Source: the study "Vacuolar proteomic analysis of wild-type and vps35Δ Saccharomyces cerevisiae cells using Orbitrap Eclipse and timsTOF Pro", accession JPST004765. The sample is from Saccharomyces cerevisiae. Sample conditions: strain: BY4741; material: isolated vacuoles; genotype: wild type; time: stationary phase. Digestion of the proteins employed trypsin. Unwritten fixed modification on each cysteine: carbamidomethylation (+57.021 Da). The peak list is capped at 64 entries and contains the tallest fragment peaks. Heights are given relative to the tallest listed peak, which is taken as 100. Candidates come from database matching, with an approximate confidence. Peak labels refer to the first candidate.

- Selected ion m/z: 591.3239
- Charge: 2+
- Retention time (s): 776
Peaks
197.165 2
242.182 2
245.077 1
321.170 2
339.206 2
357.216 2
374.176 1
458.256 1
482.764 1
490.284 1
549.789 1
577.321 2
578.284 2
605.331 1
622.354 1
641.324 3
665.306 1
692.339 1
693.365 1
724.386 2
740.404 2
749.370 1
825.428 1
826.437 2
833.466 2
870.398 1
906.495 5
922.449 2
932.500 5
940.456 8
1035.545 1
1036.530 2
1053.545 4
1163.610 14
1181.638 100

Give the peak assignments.
490.284: y4; 577.321: y5; 724.386: y6; 825.428: y7; 940.456: y8; 1053.545: y9; 242.182: b2; 357.216: b3; 458.256: b4; 605.331: b5; 906.495: b8; 1035.545: b9; 922.449: y8-H2O; 1036.530: y9-NH3; 339.206: b3-H2O; 1181.638: precursor

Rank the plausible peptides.
  KLDTFSTLEK (99%)

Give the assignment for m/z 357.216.
m/z 357.216 is identified as b3, representing the first 3 residues (KLD), charge 1+.